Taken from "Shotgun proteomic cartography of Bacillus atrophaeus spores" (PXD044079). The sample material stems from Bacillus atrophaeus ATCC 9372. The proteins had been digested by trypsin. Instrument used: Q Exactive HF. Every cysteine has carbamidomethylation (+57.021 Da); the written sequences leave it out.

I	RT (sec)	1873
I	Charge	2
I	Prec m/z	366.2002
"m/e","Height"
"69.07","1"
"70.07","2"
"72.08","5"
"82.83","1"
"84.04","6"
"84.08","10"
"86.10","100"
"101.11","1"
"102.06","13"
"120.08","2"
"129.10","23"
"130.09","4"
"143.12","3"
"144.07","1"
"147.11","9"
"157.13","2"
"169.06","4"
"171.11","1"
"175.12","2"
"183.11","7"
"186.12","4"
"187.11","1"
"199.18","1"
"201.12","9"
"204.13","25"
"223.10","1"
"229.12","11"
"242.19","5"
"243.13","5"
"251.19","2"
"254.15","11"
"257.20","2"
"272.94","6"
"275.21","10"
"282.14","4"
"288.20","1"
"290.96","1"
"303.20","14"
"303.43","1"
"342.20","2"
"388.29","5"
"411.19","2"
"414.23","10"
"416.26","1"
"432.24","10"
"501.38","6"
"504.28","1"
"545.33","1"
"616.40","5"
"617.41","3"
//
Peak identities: y1 147.11 | y2 204.13 | y3 303.20 | y4 432.24 | y5 545.33 | y1-H2O 129.10 | y1-NH3 130.09 | y2-H2O 186.12 | y2-NH3 187.11 | y4-H2O 414.23 | b2-H2O 169.06 | b3-H2O 282.14 | b4-H2O 411.19 | a1 102.06 | GI-CO internal 143.12 | GI internal 171.11 | EV-CO internal 201.12 | EV internal 229.12 | IE internal 243.13 | IEV internal 342.20 | imm. V 72.08 | imm. E-H2O 84.04 | imm. K-NH3 84.08 | imm. L/I 86.10 | imm. K 101.11
Suggested sequence: EGIEVGK
ID confidence: 0.99
Also possible: n/a
PTMs: none | Chemical formula: C31H54N8O12 | Calculated monoisotopic mass: 730.3861 Da | Precursor error: -0.4 ppm | Share of listed intensity explained: 78% | Bonds covered: 5 of 6 | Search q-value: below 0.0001 | Source protein: Adenylosuccinate lyase (BATR1942_00745, A0ABM5LTJ1) | Organism: Bacillus atrophaeus | Measured neutral mass: 730.386 Da | Stretches of unproven order: E1-G2